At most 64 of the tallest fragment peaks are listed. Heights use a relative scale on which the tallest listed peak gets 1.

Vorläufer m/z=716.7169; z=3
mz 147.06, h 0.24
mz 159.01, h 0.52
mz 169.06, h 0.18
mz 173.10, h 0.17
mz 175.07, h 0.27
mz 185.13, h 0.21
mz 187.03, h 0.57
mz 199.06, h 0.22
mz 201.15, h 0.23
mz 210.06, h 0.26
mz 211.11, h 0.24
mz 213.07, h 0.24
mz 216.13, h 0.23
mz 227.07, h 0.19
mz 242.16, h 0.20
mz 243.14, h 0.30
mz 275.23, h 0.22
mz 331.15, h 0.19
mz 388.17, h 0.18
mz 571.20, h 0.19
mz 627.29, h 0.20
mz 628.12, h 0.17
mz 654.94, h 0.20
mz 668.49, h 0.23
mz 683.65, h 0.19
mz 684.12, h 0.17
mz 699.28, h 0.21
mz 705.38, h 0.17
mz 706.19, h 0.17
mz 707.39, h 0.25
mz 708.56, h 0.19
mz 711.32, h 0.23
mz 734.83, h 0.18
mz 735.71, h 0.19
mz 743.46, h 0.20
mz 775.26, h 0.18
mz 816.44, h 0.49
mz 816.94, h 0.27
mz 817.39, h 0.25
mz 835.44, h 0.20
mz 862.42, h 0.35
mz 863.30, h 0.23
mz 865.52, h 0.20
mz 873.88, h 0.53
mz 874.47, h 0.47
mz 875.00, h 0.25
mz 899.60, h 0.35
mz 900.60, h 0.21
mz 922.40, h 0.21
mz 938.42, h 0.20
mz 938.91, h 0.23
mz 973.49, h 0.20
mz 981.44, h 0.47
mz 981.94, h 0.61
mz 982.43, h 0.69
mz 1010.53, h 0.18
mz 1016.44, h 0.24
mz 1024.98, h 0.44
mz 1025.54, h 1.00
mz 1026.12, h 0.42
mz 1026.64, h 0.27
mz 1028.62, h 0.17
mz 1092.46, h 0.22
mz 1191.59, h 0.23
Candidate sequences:
* VSSQDYGRDLQGVQNLLKK (very strong)
Modifications: none | Chemical formula: C92H154N28O31 | Theoretical neutral mass: 2147.1335 Da | Error: -2.1 ppm | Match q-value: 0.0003 | Source protein: Spectrin alpha chain, erythrocytic 1 (SPTA1, P02549) | Organism: Homo sapiens | Neutral mass: 2147.129 Da | Order taken from the database: G7-D9, L10-Q11, G12-V13, Q14-L16
Fragment assignments: y1 (147.06), a2 (159.01), b2-18 (169.06), b2 (187.03), y2 (275.23), y3 (388.17), y10(2+) (571.20), y17(3+) (654.94), y13(2+) (734.83), y6 (743.46), y14(2+) (816.44), y15(2+) (873.88), y8 (899.60), y8 iso1 (900.60), y16(2+) (938.42), y17(2+) (981.94), y18(2+) (1025.54)

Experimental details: Origin (species): Homo sapiens. Experimental condition: material: cervical cytology cells (ThinPrep liquid-based sample); method: Orbitrap Fusion Lumos, DDA. Proteolytic enzyme: trypsin. Fragment m/z values are accurate only to about 0.5.